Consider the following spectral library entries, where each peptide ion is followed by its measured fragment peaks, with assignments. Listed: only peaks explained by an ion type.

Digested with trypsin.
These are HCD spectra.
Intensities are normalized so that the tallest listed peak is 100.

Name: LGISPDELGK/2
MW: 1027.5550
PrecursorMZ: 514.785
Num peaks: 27
129.102 22 y1-H2O
130.086 5 y1-NH3
143.118 18 a2
147.113 16 y1
171.113 26 b2
173.128 11 int. IS-CO
183.112 8 int. IS-H2O
201.123 20 int. IS
204.134 9 y2
213.086 9 int. PD
240.135 5 int. GIS-H2O
258.145 15 int. GIS
284.195 8 b3
317.219 16 y3
329.673 21 y6++
342.129 10 int. PDE
353.218 4 b4-H2O
371.227 4 b4
429.160 9 int. SPDE
446.261 8 y4
455.215 5 int. PDEL
561.289 9 y5
658.341 85 y6
727.358 8 y7-H2O
745.371 100 y7
858.455 20 y8
915.476 69 y9
Confidence in the match: 99%

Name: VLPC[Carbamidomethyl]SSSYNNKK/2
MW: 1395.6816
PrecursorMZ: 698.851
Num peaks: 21
129.102 12 y1-H2O
130.087 3 y1-NH3
136.076 5 immonium Y
147.113 7 y1
185.165 18 a2
213.160 6 b2
230.095 6 int. PC[Carbamidomethyl]-CO
258.090 13 int. PC[Carbamidomethyl]
345.120 3 int. PC[Carbamidomethyl]S
503.292 2 y4
544.245 8 y9++
583.766 7 y10-H2O++
584.256 6 y10-NH3++
592.771 100 y10++
649.315 6 y11++
666.355 2 y5
753.389 3 y6
840.420 5 y7
927.453 20 y8
1087.481 12 y9
1184.537 24 y10
Confidence in the match: 99%

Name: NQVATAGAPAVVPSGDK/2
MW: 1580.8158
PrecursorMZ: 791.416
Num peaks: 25
226.082 17 b2-NH3
243.108 81 b2
268.164 6 int. PAV
325.147 8 b3-NH3
342.177 46 b3
357.140 6 int. PSGD
413.215 13 b4
485.233 6 y5-H2O
496.250 7 b5-H2O
503.245 100 y5
567.288 8 b6-H2O
602.314 24 y6
695.345 6 b8-H2O
696.332 7 b8-NH3
701.388 5 y7
713.356 6 b8
869.472 60 y9
940.512 8 y10
997.530 41 y11
1068.568 23 y12
1151.595 9 y13-H2O
1169.615 29 y13
1222.643 5 y14-H2O
1240.654 33 y14
1339.720 15 y15
Confidence in the match: 99%

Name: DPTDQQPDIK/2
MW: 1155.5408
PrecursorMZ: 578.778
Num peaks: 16
129.102 81 y1-H2O
130.086 40 y1-NH3
147.113 89 y1
185.092 77 a2
195.076 25 b2-H2O
213.086 55 b2
260.197 88 y2
296.124 19 b3-H2O
314.135 23 b3
472.277 100 y4
521.266 38 y9++
685.280 24 b6
711.364 24 y6-NH3
728.395 27 y6
843.424 77 y7
944.466 62 y8
Confidence in the match: 99%

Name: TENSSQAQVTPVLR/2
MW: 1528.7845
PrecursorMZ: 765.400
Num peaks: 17
175.119 34 y1
202.082 18 int. NS
203.102 24 a2
231.097 40 b2
299.171 21 int. AQV
345.138 17 b3
484.323 84 y4
585.372 67 y5
684.441 48 y6
756.384 15 prec-H2O++
756.885 21 prec-NH3++
812.498 68 y7
883.536 100 y8
1011.595 53 y9
1098.622 50 y10
1185.646 34 y11
1299.694 24 y12
Confidence in the match: 99%

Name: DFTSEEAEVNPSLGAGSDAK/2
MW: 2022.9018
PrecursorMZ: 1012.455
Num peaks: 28
147.113 6 y1
217.082 6 int. SE
218.150 7 y2
235.108 13 a2
263.103 14 b2
364.149 12 b3
433.171 9 b4-H2O
477.228 18 y5
548.267 8 y6
562.211 10 b5-H2O
605.288 41 y7
691.254 8 b6-H2O
709.264 9 b6
718.375 12 y8
762.291 10 b7-H2O
780.303 10 b7
805.407 9 y9
884.454 7 y10-H2O
891.339 10 b8-H2O
902.457 100 y10
909.346 14 b8
999.483 6 y11-NH3
1008.424 6 b9
1016.500 67 y11
1115.568 39 y12
1244.614 27 y13
1315.646 28 y14
1444.684 14 y15
Confidence in the match: 99%